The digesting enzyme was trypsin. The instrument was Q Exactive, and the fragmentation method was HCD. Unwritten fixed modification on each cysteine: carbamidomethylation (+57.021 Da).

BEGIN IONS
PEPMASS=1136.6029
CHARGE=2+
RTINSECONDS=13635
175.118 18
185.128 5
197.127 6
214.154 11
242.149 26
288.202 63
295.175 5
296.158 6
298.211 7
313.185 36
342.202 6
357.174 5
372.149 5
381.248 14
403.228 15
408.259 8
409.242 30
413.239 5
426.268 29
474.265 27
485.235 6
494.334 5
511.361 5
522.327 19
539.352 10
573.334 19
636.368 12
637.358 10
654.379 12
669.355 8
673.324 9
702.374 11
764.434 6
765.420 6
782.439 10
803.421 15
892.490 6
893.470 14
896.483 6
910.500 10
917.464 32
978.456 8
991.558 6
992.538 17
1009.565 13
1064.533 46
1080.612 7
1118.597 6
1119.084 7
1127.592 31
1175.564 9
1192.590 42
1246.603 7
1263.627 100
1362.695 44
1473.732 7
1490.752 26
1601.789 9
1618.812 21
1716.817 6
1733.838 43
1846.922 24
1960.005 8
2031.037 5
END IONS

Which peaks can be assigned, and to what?
175.118: y1 +R
288.202: y2 +L
403.228: y3 +D
474.265: y4 +A
573.334: y5 +V
702.374: y6 +E
803.421: y7 +T
917.464: y8 +N
1064.533: y9 +F
1192.590: y10 +Q
1263.627: y11 +A
1362.695: y12 +V
1490.752: y13 +Q
1618.812: y14 +Q
1733.838: y15 +D
1846.922: y16 +L
1960.005: y17 +L
2031.037: y18 +A
242.149: b2 +QL
313.185: b3 +A
426.268: b4 +L
539.352: b5 +L
654.379: b6 +D
782.439: b7 +Q
910.500: b8 +Q
1009.565: b9 +V
1175.564: y10-NH3
1246.603: y11-NH3
1473.732: y13-NH3
1601.789: y14-NH3
1716.817: y15-NH3
295.175: b3-H2O
296.158: b3-NH3
408.259: b4-H2O
409.242: b4-NH3
522.327: b5-NH3
636.368: b6-H2O
637.358: b6-NH3
764.434: b7-H2O
892.490: b8-H2O
893.470: b8-NH3
991.558: b9-H2O
992.538: b9-NH3
214.154: a2
511.361: a5
1127.592: precursor-H2O^2
185.128: int. LA
298.211: int. LAL
342.202: int. LLD
357.174: int. LDQ
372.149: int. DQQ
413.239: int. ALLD
485.235: int. LDQQ

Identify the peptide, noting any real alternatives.
QLALLDQQVAQFNTEVADLR (99%)

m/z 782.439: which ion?
The peak at m/z 782.439 comes from b7, that is, the first 7 residues (QLALLDQ), charge 1+.

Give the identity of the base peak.
The peak at m/z 1263.627 is the ion y11, which here means the last 11 residues (AQFNTEVADLR), charge 1+.

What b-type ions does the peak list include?
b2, b3, b4, b5, b6, b7, b8 and b9.